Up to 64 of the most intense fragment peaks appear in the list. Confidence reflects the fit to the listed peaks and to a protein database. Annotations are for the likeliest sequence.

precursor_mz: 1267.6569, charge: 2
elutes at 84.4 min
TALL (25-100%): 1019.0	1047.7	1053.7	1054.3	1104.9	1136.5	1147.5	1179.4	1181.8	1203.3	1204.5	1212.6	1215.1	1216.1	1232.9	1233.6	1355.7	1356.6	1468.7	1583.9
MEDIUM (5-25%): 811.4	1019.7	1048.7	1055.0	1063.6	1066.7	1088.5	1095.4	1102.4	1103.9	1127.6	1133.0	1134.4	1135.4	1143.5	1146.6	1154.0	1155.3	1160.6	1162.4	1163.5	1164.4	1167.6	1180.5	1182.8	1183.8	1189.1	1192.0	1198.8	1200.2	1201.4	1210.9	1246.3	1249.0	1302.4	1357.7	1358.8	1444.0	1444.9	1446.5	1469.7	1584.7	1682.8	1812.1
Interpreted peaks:
y19^2+ 1047.7
y9 1088.5
b11 1179.4
b11 iso1 1180.5
y22^2+ 1210.9
y12 1355.7
y12 iso1 1356.6
y13 1468.7
y13 iso1 1469.7
y14 1583.9
y14 iso1 1584.7
y15 1682.8
y16 1812.1
Candidates:
#1 [Carbamidomethyl]-GVNLPNAEVDLPGLSEQDLLDLR 85%
#2 anything else 15%
Modifications: carbamidomethylation on the N-terminus
Monoisotopic mass: 2533.3024 Da
Cleavages seen: 8 of 22
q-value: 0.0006
Order not shown by the fragments: V2-L4, P5-A7, P12-L14, S15-R23

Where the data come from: Digestion protease: trypsin. Fragmentation by CID. Fragments were measured at unit resolution, so match them within 0.5 m/z.